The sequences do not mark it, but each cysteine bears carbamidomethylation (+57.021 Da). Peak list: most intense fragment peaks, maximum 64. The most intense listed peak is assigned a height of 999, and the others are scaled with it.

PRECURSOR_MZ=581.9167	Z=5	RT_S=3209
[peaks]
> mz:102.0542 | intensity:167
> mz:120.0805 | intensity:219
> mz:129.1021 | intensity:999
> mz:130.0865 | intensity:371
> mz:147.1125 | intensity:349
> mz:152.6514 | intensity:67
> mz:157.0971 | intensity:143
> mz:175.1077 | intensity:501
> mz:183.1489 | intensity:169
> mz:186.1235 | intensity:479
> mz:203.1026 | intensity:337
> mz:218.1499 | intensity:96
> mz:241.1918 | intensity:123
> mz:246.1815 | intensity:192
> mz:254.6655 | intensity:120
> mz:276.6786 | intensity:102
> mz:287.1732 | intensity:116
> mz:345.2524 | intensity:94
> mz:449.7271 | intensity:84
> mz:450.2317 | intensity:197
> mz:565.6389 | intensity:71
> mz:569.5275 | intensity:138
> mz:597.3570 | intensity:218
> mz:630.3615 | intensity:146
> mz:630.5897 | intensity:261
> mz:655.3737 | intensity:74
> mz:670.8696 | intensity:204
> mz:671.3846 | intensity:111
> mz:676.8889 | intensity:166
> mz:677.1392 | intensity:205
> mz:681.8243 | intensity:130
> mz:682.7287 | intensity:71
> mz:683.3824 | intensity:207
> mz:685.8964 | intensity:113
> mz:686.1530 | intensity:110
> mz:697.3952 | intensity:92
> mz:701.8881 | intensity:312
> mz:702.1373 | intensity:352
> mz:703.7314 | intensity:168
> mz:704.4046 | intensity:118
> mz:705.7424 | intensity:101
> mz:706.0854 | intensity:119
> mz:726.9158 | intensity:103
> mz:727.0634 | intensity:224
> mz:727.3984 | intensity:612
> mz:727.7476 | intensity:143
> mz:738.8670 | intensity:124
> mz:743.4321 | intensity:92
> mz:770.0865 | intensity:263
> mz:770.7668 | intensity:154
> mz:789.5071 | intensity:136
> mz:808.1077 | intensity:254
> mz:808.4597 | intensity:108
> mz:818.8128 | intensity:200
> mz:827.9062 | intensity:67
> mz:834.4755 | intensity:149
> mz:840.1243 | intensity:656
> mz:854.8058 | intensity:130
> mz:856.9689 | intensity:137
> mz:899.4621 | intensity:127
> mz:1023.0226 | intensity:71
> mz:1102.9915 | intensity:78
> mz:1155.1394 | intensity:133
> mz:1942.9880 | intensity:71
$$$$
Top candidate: TTGKPIEASIRGELSGDFEKLM(+15.99)LAVVK (90%)
Mods: oxidation on M22 | Molecular formula: C128H217N33O41S | Theoretical neutral mass: 2904.5630 Da | Error: -5.5 ppm | Matched intensity: 47% | Bonds covered: 11 of 26 | From protein: Annexin A6 (ANXA6, P08133) | Organism: Homo sapiens | Measured neutral mass: 2904.547 Da
Peak assignments:
| m/z | ion |
|---|---|
| 102.0542 | immonium E |
| 120.0805 | immonium F |
| 129.1021 | y1-H2O |
| 130.0865 | y1-NH3 |
| 147.1125 | y1 |
| 175.1077 | a2 |
| 203.1026 | b2 |
| 246.1815 | y2 |
| 287.1732 | TGK internal |
| 345.2524 | y3 |
| 565.6389 | y15+++ |
| 597.3570 | y10++ |
| 670.8696 | b13++ |
| 683.3824 | y12++ |
| 727.0634 | y20+++ |
| 727.3984 | b7 |
| 770.0865 | y21+++ |
| 840.1243 | y23+++ |

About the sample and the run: The sample was prepared from Homo sapiens. The digesting enzyme was trypsin. Fragmentation was carried out by HCD.